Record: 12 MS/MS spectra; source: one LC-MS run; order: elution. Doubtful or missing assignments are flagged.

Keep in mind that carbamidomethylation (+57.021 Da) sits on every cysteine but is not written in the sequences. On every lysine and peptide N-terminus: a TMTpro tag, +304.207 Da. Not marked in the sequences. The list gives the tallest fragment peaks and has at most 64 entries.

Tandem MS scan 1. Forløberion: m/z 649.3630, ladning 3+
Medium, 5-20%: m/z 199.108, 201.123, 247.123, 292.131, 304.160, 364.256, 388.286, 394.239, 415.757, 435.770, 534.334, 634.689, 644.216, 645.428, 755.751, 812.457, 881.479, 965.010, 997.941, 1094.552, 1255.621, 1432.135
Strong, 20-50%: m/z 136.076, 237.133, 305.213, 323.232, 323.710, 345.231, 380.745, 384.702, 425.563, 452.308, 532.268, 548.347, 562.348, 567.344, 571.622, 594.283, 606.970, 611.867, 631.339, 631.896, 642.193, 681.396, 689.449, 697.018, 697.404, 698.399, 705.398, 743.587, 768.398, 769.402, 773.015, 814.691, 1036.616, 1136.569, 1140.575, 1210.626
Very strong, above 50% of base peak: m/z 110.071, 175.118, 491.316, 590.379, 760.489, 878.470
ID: SVVVASSEIHVEVER isolated at M+2
Posterior probability: 0.99
Could also be: none found
Modified residues: only the fixed ones | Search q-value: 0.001 | Protein match: C-Maf-inducing protein (CMIP, Q8IY22) | Residues: 394-408 | Precursor neutral mass: 1945.067 Da (M+2 peak) | Order not fixed by the main ion series: S1-V2, S6-E8, E12-V13
Marked peaks: 175.118 y1, 304.160 y2, 532.268 y4, 631.339 y5, 768.398 y6, 384.702 y6^2, 881.479 y7, 1255.621 y11, 491.316 b2, 590.379 b3, 689.449 b4, 760.489 b5, 110.071 Imm-H, 305.213 cleaved tag, 769.402 y6+i

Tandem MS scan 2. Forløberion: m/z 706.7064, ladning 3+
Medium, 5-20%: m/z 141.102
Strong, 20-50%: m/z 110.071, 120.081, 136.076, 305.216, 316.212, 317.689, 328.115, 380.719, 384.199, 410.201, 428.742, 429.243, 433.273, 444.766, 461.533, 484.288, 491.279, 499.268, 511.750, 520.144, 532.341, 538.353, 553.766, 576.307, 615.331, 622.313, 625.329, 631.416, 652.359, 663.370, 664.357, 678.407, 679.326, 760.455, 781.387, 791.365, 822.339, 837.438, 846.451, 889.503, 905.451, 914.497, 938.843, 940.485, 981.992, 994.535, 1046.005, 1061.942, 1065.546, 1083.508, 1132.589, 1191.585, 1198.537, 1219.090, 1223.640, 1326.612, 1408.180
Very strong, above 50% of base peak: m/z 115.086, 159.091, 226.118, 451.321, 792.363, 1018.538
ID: GEEN[Deamidated]GLLWGPDGHK
Posterior probability: 0.95
Could also be: none found
Modified residues: deamidation on N4 | Mass error: -3.1 ppm | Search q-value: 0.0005 | Protein match: KN motif and ankyrin repeat domain-containing protein 4 (KANK4, Q5T7N3) | Residues: 449-462 | Precursor neutral mass: 2117.097 Da | Order not fixed by the main ion series: G1-E2, E3-G5, D11-H13
Marked peaks: 451.321 y1, 380.719 y4^2, 429.243 y5^2, 914.497 y6, 491.279 b2, 792.363 b5, 905.451 b6, 1018.538 b7, 110.071 Imm-H, 159.091 Imm-W, 305.216 cleaved tag

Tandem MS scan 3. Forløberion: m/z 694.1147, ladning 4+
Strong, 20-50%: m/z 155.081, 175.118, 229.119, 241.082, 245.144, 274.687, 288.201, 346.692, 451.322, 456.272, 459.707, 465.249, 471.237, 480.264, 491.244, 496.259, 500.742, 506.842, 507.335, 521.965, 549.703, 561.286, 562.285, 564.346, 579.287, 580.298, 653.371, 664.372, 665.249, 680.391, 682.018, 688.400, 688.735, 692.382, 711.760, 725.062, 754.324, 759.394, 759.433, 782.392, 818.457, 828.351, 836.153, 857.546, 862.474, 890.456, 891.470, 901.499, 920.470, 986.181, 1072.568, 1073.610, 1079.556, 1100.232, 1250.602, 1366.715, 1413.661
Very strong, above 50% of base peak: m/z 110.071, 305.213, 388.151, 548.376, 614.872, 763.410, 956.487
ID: CNIAVEEEYMTDEKK isolated at M+2
Posterior probability: 0.99
Could also be: none found
Modified residues: only the fixed ones | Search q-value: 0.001 | Protein match: Nuclear receptor coactivator 7 (NCOA7, Q8NI08) | Residues: 55-69 | Precursor neutral mass: 2772.430 Da (M+2 peak) | Order not fixed by the main ion series: E6-Y9, E13-K14
Marked peaks: 451.322 y1, 506.842 y3^2, 564.346 y4^2, 614.872 y5^2, 680.391 y6^2, 465.249 b1, 579.287 b2, 692.382 b3, 763.410 b4, 862.474 b5, 561.286 b2-H2O, 664.372 a3, 305.213 cleaved tag, 562.285 b2-H2O+i

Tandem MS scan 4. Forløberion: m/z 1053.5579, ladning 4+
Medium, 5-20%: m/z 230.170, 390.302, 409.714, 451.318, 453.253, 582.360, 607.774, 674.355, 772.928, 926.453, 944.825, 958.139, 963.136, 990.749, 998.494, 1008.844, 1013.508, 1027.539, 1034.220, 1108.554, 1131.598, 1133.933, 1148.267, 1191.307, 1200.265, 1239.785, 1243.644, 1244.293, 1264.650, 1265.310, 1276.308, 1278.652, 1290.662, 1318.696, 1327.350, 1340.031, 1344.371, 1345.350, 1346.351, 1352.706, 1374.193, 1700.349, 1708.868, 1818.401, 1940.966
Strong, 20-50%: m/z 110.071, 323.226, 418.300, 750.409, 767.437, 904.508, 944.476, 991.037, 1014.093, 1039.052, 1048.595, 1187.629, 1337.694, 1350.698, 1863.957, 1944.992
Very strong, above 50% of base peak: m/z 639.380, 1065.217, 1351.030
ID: FKIHTYSSPTFCDHCGSLLYGLIHQGMK isolated at M+1
Posterior probability: 0.90
Could also be: none found
Modified residues: only the fixed ones | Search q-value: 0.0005 | Protein match: Protein kinase C beta type (PRKCB, P05771) | Residues: 104-131 | Precursor neutral mass: 4210.202 Da (M+1 peak) | Order not fixed by the main ion series: F1-L18, L19-L22
Marked peaks: 451.318 y1, 582.360 y2, 639.380 y3, 767.437 y4, 904.508 y5, 1374.193 b18^2, 1065.217 b22^3, 750.409 y4-NH3, 1863.957 y14-NH3, 110.071 Imm-H

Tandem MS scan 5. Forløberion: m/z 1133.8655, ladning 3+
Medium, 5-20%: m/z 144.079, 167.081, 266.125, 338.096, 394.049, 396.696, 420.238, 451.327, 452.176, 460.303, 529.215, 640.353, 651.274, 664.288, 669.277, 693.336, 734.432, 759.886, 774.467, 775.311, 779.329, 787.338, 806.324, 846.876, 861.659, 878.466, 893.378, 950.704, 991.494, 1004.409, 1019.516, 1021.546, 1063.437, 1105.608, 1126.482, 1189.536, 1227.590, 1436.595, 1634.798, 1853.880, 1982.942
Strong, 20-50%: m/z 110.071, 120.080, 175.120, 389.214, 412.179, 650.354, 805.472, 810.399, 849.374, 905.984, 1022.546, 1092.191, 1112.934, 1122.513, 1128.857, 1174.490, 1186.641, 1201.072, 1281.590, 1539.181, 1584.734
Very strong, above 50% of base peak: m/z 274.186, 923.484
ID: YDGST[Dehydrated]IVPGEQGAEYQHFIQQCTDDVR
Posterior probability: 0.20
Could also be: YDGS[Dehydrated]TIVPGEQGAEYQHFIQQCTDDVR, 0.10; YD[Dehydrated]GSTIVPGEQGAEYQHFIQQCTDDVR, 0.10
These differ only in where the modification sits.
Precursor neutral mass: 3398.575 Da
Marked peaks under the best match: 175.120 y1, 274.186 y2, 389.214 y3, 893.378 y7, 1281.590 y10, 1189.536 y20^2, 810.399 b5, 923.484 b6, 1022.546 b7, 1853.880 b15, 1004.409 y8-NH3, 846.876 y13-NH3^2, 110.071 Imm-H, 120.080 Imm-F

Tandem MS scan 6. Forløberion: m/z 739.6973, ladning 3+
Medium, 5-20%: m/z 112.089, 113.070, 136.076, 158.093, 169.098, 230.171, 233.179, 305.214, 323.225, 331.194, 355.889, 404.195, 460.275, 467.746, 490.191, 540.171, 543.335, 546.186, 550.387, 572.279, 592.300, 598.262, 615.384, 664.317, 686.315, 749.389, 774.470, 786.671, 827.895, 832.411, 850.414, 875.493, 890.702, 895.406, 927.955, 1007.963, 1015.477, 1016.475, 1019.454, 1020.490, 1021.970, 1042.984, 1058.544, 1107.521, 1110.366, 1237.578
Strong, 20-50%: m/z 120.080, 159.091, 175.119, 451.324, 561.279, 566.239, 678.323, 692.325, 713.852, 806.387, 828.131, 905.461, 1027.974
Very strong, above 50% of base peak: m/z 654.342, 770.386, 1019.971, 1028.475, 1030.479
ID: unknown
Precursor neutral mass: 2216.070 Da

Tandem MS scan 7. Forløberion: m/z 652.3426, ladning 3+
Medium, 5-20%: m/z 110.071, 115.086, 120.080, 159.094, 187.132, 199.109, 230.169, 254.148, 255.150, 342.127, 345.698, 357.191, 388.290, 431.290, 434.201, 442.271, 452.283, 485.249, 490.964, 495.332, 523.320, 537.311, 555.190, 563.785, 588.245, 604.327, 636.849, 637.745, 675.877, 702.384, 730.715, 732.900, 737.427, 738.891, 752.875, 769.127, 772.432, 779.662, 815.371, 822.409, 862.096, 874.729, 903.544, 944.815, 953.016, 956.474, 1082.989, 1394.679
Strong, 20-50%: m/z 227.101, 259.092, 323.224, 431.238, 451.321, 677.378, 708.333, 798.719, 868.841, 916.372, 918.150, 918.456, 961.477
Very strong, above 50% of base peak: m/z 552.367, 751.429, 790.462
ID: FAIDPELRGAEFER isolated at M+1
Posterior probability: 0.35
Could also be: none found
Precursor neutral mass: 1954.006 Da (M+1 peak)
Marked peaks: 708.333 y6, 452.283 b1, 523.320 b2, 751.429 b4, 434.201 y3-NH3, 495.332 a2, 120.080 Imm-F

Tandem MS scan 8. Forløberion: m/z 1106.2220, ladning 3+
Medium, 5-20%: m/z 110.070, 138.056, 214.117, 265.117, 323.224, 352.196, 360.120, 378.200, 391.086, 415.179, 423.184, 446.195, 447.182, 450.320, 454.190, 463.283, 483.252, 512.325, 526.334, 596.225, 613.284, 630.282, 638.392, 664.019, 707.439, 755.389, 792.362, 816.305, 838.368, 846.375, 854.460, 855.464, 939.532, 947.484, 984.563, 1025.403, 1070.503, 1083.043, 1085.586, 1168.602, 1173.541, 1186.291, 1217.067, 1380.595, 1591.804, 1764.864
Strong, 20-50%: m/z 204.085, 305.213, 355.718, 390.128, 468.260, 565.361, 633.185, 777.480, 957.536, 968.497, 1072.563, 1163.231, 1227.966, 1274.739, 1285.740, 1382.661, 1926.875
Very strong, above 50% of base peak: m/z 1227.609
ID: GTYEVGLEDNIGSN[Deamidated]TEVFTYNAANK isolated at M+1
Posterior probability: 0.50
Could also be: GTYEVGLEDNIGSNTEVFTYNAANK isolated at M+2, 0.20
The extra dalton could be deamidation or an isotope peak.
Precursor neutral mass: 3315.644 Da (M+1 peak)
Marked peaks under the best match: 565.361 y2, 707.439 y4, 1085.586 y7, 463.283 b2, 755.389 b4, 854.460 b5, 1382.661 b10, 305.213 cleaved tag, 855.464 b5+i

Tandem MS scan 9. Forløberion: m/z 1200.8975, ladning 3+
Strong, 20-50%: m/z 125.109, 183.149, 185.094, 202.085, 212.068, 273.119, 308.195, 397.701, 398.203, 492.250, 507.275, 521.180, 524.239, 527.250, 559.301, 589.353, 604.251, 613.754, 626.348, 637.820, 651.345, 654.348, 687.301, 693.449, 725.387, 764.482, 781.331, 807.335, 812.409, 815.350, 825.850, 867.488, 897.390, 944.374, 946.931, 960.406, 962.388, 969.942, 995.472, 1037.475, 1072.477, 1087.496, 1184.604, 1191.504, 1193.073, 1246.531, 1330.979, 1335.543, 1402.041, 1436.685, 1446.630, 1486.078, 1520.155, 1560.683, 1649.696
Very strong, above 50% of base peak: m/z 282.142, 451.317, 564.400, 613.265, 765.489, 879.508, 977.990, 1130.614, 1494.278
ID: SDFASNCCSINSPPLYCDSEIDAELK
Posterior probability: 0.90
Could also be: none found
Modified residues: only the fixed ones | Mass error: -0.2 ppm | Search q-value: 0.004 | Protein match: Vitamin D-binding protein (GC, P02774) | Residues: 446-471 | Precursor neutral mass: 3599.671 Da | Cleavage: one end was not made by the enzyme | Order not fixed by the main ion series: S1-D2, N6-C8, S9-I10, S12-I21
Marked peaks: 451.317 y1, 564.400 y2, 693.449 y3, 764.482 y4, 879.508 y5, 507.275 b2, 654.348 b3, 725.387 b4, 812.409 b5, 1246.531 b8, 1446.630 b10, 1560.683 b11, 626.348 a3, 273.119 internal ASN, 308.195 internal PPL

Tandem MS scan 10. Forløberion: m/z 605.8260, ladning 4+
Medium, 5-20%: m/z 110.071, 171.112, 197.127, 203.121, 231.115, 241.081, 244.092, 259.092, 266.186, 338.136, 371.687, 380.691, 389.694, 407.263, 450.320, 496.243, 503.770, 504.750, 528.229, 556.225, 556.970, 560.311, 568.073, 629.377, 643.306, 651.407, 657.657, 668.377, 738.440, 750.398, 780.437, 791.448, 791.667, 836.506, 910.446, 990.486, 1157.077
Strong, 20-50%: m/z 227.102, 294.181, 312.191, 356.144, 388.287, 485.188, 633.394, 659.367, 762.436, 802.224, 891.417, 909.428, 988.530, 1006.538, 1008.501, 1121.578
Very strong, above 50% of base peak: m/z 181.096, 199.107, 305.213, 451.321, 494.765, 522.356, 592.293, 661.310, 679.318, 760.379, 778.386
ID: no peptide assigned
Precursor neutral mass: 2419.275 Da

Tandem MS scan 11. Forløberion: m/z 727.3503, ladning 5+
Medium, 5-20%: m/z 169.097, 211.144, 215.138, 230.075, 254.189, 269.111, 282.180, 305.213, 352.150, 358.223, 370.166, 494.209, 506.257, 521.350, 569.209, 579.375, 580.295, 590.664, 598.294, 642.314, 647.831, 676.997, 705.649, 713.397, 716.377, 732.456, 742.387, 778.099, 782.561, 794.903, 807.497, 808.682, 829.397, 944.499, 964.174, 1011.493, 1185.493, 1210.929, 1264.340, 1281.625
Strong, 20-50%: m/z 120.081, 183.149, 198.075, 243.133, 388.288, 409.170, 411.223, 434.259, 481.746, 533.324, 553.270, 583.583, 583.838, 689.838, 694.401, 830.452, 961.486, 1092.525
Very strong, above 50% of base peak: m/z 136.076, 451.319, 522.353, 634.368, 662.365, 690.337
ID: TLDPDDMVYCGIYDNALDNDNYNLAK isolated at M+2
Posterior probability: 0.60
Could also be: none found
Precursor neutral mass: 3631.715 Da (M+2 peak)
Marked peaks: 451.319 y1, 522.353 y2, 742.387 y10^2, 634.368 b3, 961.486 b6, 1092.525 b7, 732.456 y4-NH3, 494.209 internal YCGI, 136.076 Imm-Y, 305.213 cleaved tag

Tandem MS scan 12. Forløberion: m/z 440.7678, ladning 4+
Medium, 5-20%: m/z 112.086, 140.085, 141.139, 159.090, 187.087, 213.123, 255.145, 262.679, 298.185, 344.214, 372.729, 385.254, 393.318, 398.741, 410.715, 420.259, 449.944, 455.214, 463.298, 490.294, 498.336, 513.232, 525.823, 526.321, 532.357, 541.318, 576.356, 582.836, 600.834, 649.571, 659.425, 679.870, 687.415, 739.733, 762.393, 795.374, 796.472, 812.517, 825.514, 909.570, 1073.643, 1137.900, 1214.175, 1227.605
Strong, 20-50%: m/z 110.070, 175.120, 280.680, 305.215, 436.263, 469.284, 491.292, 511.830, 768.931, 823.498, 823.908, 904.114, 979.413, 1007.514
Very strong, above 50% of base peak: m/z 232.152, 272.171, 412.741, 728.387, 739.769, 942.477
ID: WPVHLLET[Dehydrated]LLPR
Posterior probability: 0.60
Could also be: WPVHLLE[Dehydrated]TLLPR, 0.25
These differ only in where the modification sits.
Precursor neutral mass: 1759.042 Da
Marked peaks under the best match: 175.120 y1, 272.171 y2, 385.254 y3, 498.336 y4, 823.498 y7, 1073.643 y9, 491.292 b1, 687.415 b3, 412.741 b4^2, 469.284 b5^2, 525.823 b6^2, 255.145 y2-NH3, 463.298 a1, 659.425 a3, 436.263 precursor-H2O^4, 110.070 Imm-H, 112.086 Imm-R-NH3, 159.090 Imm-W, 305.215 cleaved tag, 526.321 b6^2+i

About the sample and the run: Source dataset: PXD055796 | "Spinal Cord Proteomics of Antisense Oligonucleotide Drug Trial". The sample was obtained from Homo sapiens. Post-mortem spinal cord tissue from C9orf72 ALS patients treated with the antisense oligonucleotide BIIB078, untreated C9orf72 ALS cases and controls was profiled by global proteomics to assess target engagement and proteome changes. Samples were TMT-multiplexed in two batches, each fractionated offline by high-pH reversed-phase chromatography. Digestion enzyme: trypsin. How were the spectra acquired? On Orbitrap Astral, using HCD.